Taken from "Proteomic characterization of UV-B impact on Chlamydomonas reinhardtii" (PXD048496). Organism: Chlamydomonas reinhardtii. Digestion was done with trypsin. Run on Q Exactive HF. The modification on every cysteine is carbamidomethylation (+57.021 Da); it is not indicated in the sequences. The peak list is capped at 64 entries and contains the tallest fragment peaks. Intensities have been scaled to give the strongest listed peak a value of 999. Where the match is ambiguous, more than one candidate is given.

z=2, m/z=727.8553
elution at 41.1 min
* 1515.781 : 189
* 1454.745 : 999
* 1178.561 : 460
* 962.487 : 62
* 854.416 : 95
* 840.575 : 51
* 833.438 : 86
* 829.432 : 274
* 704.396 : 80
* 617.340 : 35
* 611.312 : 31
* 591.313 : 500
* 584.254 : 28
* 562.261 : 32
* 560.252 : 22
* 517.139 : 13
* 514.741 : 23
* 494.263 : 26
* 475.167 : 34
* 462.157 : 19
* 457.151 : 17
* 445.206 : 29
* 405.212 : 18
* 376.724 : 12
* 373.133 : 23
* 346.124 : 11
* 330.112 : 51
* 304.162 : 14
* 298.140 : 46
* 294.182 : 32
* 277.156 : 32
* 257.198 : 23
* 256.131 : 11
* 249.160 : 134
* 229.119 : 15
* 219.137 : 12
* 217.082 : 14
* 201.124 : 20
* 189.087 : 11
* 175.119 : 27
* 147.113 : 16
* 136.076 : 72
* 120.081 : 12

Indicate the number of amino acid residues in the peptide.
12 residues.

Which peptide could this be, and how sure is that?
1. LYSEEELPAEFK (prob. 0.99)

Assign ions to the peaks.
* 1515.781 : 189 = unknown
* 1454.745 : 999 = unknown
* 1178.561 : 460 = y10
* 962.487 : 62 = y8
* 854.416 : 95 = unknown
* 840.575 : 51 = unknown
* 833.438 : 86 = y7
* 829.432 : 274 = unknown
* 704.396 : 80 = y6
* 617.340 : 35 = unknown
* 611.312 : 31 = unknown
* 591.313 : 500 = y5
* 584.254 : 28 = unknown
* 562.261 : 32 = unknown
* 560.252 : 22 = unknown
* 517.139 : 13 = unknown
* 514.741 : 23 = unknown
* 494.263 : 26 = y4
* 475.167 : 34 = int SEEE
* 462.157 : 19 = unknown
* 457.151 : 17 = unknown
* 445.206 : 29 = int PAEF
* 405.212 : 18 = y3-H2O
* 376.724 : 12 = unknown
* 373.133 : 23 = unknown
* 346.124 : 11 = int SEE
* 330.112 : 51 = unknown
* 304.162 : 14 = unknown
* 298.140 : 46 = int PAE
* 294.182 : 32 = y2
* 277.156 : 32 = b2
* 257.198 : 23 = unknown
* 256.131 : 11 = unknown
* 249.160 : 134 = a2
* 229.119 : 15 = unknown
* 219.137 : 12 = unknown
* 217.082 : 14 = int SE
* 201.124 : 20 = unknown
* 189.087 : 11 = int SE-CO
* 175.119 : 27 = unknown
* 147.113 : 16 = y1
* 136.076 : 72 = imm(Y)
* 120.081 : 12 = imm(F)

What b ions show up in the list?
b2.

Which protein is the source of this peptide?
Cilia- and flagella-associated protein 20 (CFAP20, A8IU92), residues 171 to 182.

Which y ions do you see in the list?
y1, y2, y4, y5, y6, y7, y8 and y10.

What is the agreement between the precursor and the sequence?
Calculated m/z 727.8561 implies an error of -1.1 ppm.